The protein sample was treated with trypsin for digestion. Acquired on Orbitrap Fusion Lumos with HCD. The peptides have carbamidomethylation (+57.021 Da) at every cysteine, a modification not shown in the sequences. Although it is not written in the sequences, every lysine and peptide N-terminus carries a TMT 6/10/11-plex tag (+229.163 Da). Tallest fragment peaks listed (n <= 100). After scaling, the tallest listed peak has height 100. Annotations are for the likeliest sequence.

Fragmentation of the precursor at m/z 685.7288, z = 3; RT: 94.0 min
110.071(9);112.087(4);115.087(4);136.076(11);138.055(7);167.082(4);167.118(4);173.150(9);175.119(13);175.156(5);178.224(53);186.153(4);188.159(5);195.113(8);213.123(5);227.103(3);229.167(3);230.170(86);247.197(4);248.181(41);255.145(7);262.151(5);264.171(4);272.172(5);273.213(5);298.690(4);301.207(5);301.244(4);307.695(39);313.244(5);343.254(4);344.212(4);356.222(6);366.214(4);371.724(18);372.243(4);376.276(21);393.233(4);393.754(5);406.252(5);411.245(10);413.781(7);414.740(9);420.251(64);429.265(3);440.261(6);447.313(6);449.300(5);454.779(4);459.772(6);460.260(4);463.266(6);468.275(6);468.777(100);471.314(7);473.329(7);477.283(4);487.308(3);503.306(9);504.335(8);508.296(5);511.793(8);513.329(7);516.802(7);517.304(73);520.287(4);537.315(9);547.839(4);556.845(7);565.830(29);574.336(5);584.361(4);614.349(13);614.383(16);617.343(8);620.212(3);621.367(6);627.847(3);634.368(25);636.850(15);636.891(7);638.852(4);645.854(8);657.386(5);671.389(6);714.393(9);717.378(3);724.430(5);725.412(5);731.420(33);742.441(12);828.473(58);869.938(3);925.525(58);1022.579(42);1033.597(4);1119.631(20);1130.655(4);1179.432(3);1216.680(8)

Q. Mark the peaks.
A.
  468.78 b6^2
  230.17 intact tag
  517.30 b7^2
  420.25 b5^2
  828.47 y8
  925.53 y9
  1022.58 y10
  307.70 b3^2
  731.42 y7
  565.83 b8^2
  634.37 y6
  1119.63 y11
  371.72 b4^2
  614.38 b3
  175.12 y1
  742.44 b4
  411.25 b5-18^2
  714.39 y7-17
  537.32 y5
  414.74 y8^2
  195.11 internal PP
  511.79 y10^2
  617.34 y6-17
  1216.68 y12
  255.15 y2-17
  440.26 y4
  463.27 y9^2
  459.77 b6-18^2
  724.43 b4-18
  272.17 y2
  508.30 b7-18^2
  725.41 b4-17
  167.12 internal PP-28
  112.09 Imm-R-17
  520.29 y5-17
  460.26 b6-17^2
  1033.60 b7
  298.69 b3-18^2
  366.21 y7^2
  1130.66 b8

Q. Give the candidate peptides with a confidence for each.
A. RIDQPPPPPPPPPPAPR
Estimated probability: 0.99

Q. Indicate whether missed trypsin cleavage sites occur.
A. Cleavage did not occur after R1; the total is 1.